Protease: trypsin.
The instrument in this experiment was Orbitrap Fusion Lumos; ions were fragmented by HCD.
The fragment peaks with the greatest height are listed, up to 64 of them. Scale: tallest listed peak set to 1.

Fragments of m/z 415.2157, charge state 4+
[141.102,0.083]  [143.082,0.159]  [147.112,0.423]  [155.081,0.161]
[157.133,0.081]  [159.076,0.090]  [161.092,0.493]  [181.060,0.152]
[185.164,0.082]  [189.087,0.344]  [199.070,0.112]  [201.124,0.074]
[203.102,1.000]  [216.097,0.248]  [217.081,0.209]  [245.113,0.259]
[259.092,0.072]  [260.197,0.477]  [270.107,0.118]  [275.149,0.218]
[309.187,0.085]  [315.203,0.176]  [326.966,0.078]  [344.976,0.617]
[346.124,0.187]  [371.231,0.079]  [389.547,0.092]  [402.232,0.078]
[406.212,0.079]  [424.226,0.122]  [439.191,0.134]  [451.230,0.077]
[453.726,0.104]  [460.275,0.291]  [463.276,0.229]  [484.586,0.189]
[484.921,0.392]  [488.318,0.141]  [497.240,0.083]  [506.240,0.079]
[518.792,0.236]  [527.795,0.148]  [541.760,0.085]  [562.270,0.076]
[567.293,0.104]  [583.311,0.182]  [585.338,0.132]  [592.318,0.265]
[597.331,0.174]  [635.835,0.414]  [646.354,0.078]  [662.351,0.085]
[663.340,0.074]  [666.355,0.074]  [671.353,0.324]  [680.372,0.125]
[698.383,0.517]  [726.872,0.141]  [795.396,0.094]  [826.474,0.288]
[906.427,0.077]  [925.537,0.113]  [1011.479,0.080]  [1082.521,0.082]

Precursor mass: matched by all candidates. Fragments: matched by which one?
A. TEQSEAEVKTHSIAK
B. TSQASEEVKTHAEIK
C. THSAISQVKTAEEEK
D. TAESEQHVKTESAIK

Which one? B, TSQASEEVKTHAEIK.

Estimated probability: 99%
Annotated peaks: 698.383 y6, 161.092 a2, 260.197 y2, 147.112 y1, 635.835 y11^2, 189.087 b2, 671.353 y12^2, 460.275 y4, 826.474 y7, 592.318 y10^2, 216.097 int SQ, 518.792 y9-18^2, 463.276 y8^2, 217.081 int SE, 346.124 int SEE, 583.311 y10-18^2, 597.331 y5, 527.795 y9^2, 726.872 y13-17^2, 439.191 int THAE, 680.372 y6-18, 424.226 y11^3, 925.537 y8, 199.070 int SE-18, 159.076 int AS, 309.187 y8^3, 662.351 y12-18^2, 371.231 y3-18, 451.230 int HAEI, 259.092 int EE